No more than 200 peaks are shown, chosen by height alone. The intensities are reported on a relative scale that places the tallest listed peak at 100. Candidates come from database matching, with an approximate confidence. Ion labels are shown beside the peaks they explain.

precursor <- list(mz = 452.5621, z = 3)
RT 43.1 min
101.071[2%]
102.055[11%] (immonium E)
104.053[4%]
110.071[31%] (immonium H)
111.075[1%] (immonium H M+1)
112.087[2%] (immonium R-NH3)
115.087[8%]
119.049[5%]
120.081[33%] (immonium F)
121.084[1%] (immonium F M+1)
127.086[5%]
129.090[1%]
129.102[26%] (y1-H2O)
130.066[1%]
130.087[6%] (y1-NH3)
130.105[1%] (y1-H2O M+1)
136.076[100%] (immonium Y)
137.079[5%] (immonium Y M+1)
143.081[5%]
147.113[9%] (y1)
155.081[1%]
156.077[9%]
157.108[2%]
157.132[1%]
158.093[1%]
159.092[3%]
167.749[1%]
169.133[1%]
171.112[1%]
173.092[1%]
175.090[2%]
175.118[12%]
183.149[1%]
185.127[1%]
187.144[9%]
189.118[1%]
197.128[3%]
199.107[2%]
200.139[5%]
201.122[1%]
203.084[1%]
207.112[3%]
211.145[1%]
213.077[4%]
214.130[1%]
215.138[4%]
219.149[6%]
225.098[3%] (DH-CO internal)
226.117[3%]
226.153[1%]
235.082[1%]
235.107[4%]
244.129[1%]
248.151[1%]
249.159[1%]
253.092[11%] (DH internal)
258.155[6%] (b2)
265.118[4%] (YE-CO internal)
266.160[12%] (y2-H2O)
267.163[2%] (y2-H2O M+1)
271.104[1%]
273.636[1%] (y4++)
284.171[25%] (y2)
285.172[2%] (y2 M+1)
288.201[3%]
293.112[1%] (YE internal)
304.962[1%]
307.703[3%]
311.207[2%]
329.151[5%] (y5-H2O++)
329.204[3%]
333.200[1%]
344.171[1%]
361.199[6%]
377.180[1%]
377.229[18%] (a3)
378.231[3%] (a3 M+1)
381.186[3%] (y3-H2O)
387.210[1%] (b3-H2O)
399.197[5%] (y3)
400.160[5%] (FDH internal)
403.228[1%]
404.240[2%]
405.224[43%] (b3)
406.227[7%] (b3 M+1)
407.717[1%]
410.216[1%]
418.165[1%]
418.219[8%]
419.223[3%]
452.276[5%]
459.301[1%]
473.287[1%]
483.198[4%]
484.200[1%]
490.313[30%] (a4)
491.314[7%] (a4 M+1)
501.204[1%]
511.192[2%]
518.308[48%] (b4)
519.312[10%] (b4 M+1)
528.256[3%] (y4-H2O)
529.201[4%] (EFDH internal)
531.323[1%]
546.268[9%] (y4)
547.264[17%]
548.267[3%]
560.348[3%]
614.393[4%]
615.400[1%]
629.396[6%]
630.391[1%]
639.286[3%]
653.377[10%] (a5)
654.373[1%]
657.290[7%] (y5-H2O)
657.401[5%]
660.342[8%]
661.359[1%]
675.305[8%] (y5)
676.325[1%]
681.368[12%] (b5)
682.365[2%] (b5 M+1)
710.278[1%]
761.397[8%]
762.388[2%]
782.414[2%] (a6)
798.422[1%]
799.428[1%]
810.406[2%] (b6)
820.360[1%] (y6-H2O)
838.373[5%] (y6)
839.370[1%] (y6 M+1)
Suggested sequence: RTFLYEFDHK - 99%
Mods: none | Elemental formula: C64H90N16O17 | Calculated monoisotopic mass: 1354.6670 Da | Share of listed intensity explained: 69% | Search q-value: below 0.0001 | Residues the ladder does not order: R1-T2

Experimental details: Sample organism: Dreissena polymorpha. Proteolytic enzyme: trypsin. MS instrument: Q Exactive.